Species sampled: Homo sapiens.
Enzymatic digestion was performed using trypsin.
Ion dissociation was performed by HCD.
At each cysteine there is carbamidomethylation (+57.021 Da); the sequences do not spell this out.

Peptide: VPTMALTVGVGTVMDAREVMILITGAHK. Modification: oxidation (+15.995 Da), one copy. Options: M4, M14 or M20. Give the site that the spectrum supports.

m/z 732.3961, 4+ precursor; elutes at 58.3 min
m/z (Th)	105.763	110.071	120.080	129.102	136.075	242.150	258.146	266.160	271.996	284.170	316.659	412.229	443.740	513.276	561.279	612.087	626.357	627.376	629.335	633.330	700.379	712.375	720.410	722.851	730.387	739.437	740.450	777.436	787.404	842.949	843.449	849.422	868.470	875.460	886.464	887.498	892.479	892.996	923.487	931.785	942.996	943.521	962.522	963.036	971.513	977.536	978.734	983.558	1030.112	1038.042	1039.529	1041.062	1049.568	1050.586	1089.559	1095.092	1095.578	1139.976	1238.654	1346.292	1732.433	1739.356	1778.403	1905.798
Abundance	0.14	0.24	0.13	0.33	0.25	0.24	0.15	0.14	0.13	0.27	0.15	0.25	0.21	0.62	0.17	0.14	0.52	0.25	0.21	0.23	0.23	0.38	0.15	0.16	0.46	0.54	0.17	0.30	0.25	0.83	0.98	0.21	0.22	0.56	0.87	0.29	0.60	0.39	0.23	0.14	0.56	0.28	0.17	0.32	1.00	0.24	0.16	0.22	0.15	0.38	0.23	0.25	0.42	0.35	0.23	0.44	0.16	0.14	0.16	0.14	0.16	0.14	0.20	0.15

The modification lies on M4, hence VPTM[Oxidation]ALTVGVGTVMDAREVMILITGAHK. Ion evidence (y(15)++ at 842.949, b(9) at 886.464 and y(18)++ at 971.513) fits M4, not M14. The site that agrees with y(15)++ at 842.949, b(9) at 886.464 and y(18)++ at 971.513 is M4 and not M20.

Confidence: almost certain
Peak identities:
110.07 → imm. H
129.10 → y(1)-H2O
258.15 → internal TVG
266.16 → y(2)-H2O
284.17 → y(2)
412.23 → y(4)
513.28 → y(5)
626.36 → y(6)
629.34 → b(6)
712.38 → b(7)-H2O
730.39 → b(7)
739.44 → y(7)
777.44 → y(14)++
842.95 → y(15)++
843.45 → y(15)++ isotope
849.42 → b(17)-H2O++
868.47 → b(9)-H2O
886.46 → b(9)
892.48 → y(16)++
943.00 → y(17)++
962.52 → y(18)-H2O++
971.51 → y(18)++
983.56 → y(9)
1041.06 → y(20)-NH3++
1049.57 → y(20)++